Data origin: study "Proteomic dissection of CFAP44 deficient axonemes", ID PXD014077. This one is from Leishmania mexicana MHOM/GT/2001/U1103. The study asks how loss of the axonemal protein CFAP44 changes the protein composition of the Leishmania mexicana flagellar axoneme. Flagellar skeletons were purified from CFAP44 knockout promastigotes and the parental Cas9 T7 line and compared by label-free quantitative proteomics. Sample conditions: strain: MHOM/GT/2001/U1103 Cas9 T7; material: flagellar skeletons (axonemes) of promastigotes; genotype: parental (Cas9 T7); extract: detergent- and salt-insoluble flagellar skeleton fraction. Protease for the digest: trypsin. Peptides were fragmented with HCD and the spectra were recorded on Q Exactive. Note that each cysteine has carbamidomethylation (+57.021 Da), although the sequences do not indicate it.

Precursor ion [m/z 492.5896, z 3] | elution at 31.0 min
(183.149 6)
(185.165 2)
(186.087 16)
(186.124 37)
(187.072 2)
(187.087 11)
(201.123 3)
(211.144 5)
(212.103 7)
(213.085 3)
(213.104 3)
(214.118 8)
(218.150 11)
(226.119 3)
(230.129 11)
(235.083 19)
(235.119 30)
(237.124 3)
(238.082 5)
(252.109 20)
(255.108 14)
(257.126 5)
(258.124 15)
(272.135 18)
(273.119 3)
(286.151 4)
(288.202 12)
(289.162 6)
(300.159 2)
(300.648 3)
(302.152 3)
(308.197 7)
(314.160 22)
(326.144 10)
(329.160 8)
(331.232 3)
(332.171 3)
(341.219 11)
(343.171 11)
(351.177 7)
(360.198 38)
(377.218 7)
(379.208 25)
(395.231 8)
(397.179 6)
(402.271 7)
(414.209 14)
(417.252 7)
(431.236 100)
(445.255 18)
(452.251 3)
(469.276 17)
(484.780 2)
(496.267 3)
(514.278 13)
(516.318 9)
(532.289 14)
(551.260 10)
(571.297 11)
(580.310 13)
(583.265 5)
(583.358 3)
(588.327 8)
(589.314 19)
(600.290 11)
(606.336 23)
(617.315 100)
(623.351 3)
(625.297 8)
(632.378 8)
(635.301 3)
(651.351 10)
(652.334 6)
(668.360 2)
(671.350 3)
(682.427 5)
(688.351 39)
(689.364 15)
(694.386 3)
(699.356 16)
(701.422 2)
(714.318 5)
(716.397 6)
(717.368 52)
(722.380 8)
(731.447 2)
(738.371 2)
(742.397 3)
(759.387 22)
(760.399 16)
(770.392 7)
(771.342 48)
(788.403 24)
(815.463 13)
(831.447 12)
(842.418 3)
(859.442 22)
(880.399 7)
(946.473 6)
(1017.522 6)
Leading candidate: HPPLSGQAAWAANR (high, 99%)
Mods: none
Formula: C65H98N22O18
Bond coverage: 11 of 13
Protein match: Dynein heavy chain (LMXM_23_1310, E9AWF1)
Residues: 729-742
Measured neutral mass: 1474.747 Da
Order not fixed by the main ion series: H1-P2, N13-R14
Peak identities:
183.149: PL-CO internal
186.087: GQ internal
201.123: LS internal
211.144: PL internal
230.129: AW-CO internal
235.119: b2
255.108: SGQ-H2O internal
257.126: GQA internal
258.124: AW internal
272.135: y2-NH3
273.119: SGQ internal
286.151: b6-H2O^2+
289.162: y2
300.648: y5-NH3^2+
308.197: PPL internal
314.160: b3-H2O
329.160: AAW internal
332.171: b3
343.171: y3-NH3
360.198: y3
395.231: PPLS internal
414.209: y4-NH3
431.236: y4
445.255: b4
452.251: PPLSG internal
514.278: b5-H2O
532.289: b5
571.297: b6-H2O
580.310: PPLSGQ internal
589.314: b6
600.290: y5-NH3
617.315: y5
688.351: y6
699.356: b7-H2O
717.368: b7
759.387: y7
770.392: b8-H2O
788.403: b8
831.447: a9
842.418: b9-NH3
859.442: b9
Likely co-fragmented peptide: NHVGMLLAK, 2+, precursor 491.78. Ions: y2 218.150, b2 252.109, y3 331.232, b3 351.177, y6 632.378, y7 731.447